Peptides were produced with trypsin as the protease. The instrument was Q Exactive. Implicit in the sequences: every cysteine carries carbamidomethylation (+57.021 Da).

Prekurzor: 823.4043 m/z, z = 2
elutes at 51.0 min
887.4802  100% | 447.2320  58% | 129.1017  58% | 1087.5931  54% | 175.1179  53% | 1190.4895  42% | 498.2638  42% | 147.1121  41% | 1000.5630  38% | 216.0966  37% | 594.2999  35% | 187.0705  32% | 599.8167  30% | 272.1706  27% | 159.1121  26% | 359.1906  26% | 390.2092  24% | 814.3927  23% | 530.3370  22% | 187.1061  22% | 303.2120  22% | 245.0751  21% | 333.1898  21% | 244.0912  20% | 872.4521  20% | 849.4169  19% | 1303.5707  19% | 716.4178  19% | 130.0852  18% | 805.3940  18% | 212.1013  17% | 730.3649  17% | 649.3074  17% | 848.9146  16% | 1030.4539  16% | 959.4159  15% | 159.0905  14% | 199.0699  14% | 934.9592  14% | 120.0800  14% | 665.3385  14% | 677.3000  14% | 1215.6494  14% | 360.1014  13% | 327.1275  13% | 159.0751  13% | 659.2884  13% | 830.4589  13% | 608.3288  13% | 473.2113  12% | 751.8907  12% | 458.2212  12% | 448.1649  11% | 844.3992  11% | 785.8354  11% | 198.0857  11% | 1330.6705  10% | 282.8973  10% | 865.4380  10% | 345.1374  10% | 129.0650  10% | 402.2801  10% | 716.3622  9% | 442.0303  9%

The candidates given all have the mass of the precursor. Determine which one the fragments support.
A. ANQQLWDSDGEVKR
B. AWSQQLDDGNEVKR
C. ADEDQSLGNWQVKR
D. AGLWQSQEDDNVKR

C

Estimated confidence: highly likely
What each peak is:
y1 175.1179
y2 303.2120
y3 402.2801
y4 530.3370
y5 716.4178
y6 830.4589
y7 887.4802
y8 1000.5630
y9 1087.5931
y10 1215.6494
y10(2+) 608.3288
y11 1330.6705
y12(2+) 730.3649
b2 187.0705
y10-NH3(2+) 599.8167
a2 159.0751
precursor-H2O(2+) 814.3927
int. DED 360.1014
immonium W 159.0905